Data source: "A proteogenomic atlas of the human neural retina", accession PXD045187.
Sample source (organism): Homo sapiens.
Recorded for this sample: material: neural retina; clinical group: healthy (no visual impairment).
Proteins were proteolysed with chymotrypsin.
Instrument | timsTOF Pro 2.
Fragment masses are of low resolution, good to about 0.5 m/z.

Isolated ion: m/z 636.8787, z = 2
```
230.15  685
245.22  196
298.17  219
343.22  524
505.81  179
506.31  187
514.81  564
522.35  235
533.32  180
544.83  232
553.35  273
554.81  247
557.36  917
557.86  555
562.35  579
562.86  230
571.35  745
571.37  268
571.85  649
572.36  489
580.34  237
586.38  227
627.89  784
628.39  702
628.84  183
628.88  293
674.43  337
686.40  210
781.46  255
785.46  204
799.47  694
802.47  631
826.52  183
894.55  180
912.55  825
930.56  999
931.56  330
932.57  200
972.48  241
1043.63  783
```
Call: TQIKQKVDSLL (0.99)
Modified residues: none
Molecular formula: C56H101N15O18
Calculated monoisotopic mass: 1271.7449 Da
Intensity explained: 45%
Bond coverage: 7 of 10
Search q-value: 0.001
Order taken from the database: K6-V7, D8-S9
Fragment ions:
- 230.15: b2
- 245.22: y2
- 343.22: b3
- 514.81: b9^2+
- 522.35: y9^2+
- 571.35: b10^2+ or a5
- 586.38: y10^2+
- 627.89: p-H2O^2+
- 674.43: y6
- 785.46: y7-NH3
- 802.47: y7
- 826.52: b7
- 930.56: y8
- 931.56: y8 13C
- 1043.63: y9